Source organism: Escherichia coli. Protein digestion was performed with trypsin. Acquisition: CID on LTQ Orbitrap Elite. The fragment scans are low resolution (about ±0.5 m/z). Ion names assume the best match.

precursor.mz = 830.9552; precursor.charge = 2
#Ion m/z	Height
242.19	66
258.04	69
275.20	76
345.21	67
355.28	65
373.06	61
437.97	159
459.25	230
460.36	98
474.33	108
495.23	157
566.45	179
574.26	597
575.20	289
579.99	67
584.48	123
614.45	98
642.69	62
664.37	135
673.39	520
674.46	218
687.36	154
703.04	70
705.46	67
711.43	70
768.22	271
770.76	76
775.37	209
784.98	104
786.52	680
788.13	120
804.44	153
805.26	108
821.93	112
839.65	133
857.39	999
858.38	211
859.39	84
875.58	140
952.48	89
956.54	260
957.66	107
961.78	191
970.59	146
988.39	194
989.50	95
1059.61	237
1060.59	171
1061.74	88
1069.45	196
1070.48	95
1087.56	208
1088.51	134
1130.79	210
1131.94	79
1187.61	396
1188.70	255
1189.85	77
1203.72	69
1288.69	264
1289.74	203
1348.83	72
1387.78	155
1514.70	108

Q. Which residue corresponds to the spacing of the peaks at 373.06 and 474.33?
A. A gap of 101.27 fits threonine (T), residue mass 101.05.

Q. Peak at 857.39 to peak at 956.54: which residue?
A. Gap: 99.15 | Match: valine (V) | Residue mass: 99.07

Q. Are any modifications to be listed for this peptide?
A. None to report.

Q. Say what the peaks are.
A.
- y2, 275.20
- y4, 459.25
- y5, 574.26
- y6, 673.39
- y7, 786.52
- y8, 857.39
- y9, 956.54
- y10, 1059.61
- y12, 1187.61
- y13, 1288.69
- b4, 373.06
- b5, 474.33
- b8, 705.46
- b9, 804.44
- b11, 988.39
- b12, 1087.56
- b16, 1514.70
- y2-NH3, 258.04
- b3-H2O, 242.19
- b4-H2O, 355.28
- b8-H2O, 687.36
- b12-H2O, 1069.45
- a4, 345.21
- precursor-H2O²⁺, 821.93
- y4+i, 460.36
- y5+i, 575.20
- y6+i, 674.46
- y8+i, 858.38
- y9+i, 957.66
- b11+i, 989.50
- y10+i, 1060.59
- b12-H2O+i, 1070.48
- b12+i, 1088.51
- y12+i, 1188.70
- y13+i, 1289.74

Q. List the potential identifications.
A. TASITGACVALVDALQK [99%]

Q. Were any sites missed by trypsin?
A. There are none.

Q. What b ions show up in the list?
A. b4, b5, b8, b9, b11, b12 and b16.